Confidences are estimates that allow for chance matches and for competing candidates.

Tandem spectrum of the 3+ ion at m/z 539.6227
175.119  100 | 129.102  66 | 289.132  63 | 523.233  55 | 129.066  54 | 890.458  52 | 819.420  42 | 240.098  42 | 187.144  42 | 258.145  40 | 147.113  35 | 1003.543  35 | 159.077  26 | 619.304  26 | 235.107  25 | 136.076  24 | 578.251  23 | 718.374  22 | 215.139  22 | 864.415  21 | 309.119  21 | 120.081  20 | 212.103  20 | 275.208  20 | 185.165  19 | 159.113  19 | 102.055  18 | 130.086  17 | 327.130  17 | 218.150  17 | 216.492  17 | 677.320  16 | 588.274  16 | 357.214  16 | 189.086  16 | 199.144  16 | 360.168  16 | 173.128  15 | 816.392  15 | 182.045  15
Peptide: EQSAVVLATVDNDKK - high
Molecular formula: C68H117N19O26 | Calculated mass: 1615.8417 Da | Precursor mass error: +2.8 ppm | Intensity explained: 39% | Stretches of unproven order: E1-V6, D11-D13
Assignments: 147.113 -> y1, 275.208 -> y2, 619.304 -> y5, 718.374 -> y6, 819.420 -> y7, 890.458 -> y8, 1003.543 -> y9, 129.102 -> y1-18, 130.086 -> y1-17, 240.098 -> b2-18, 327.130 -> b3-18, 102.055 -> a1, 258.145 -> int(SAV), 357.214 -> int(SAVV)

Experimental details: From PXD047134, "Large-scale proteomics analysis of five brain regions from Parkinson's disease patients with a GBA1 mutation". This one is from Homo sapiens. Protease for the digest: trypsin. Instrument used: Q Exactive HF. Fragmentation used: HCD.